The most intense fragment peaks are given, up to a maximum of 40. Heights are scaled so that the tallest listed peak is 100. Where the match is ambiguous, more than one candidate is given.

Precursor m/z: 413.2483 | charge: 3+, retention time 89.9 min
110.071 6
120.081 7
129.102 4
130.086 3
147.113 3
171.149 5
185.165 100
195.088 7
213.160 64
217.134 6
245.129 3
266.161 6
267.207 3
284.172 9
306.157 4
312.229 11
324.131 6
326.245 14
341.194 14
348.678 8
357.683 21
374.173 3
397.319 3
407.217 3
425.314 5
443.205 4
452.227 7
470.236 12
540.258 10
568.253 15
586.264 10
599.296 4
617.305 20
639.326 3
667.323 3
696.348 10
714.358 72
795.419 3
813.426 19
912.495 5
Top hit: LVLVVPFEGHK
Posterior probability: 0.99
Alternative assignments: none
Modifications: none | Precursor mass error: +0.0 ppm | Intensity explained: 92% | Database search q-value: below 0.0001 | Species: Mycobacterium tuberculosis
Explained peaks: H immonium 110.071; F immonium 120.081; y1-H2O 129.102; y1-NH3 130.086; y1 147.113; a2 185.165; GH internal 195.088; b2 213.160; PF-CO internal 217.134; PF internal 245.129; y2-H2O 266.161; y2 284.172; VLV internal 312.229; EGH internal 324.131; b3 326.245; y3 341.194; y6-H2O++ 348.678; y6++ 357.683; PFE internal 374.173; a4 397.319; y7++ 407.217; b4 425.314; y4-H2O 452.227; y4 470.236; PFEGH internal 568.253; y5-H2O 599.296; y5 617.305; y6-H2O 696.348; y6 714.358; y7-H2O 795.419; y7 813.426; y8 912.495

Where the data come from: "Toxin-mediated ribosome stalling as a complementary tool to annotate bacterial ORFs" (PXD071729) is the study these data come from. The sample is from Mycobacterium tuberculosis H37Rv. Protease used: trypsin. Measurements were performed with Orbitrap Eclipse as the instrument.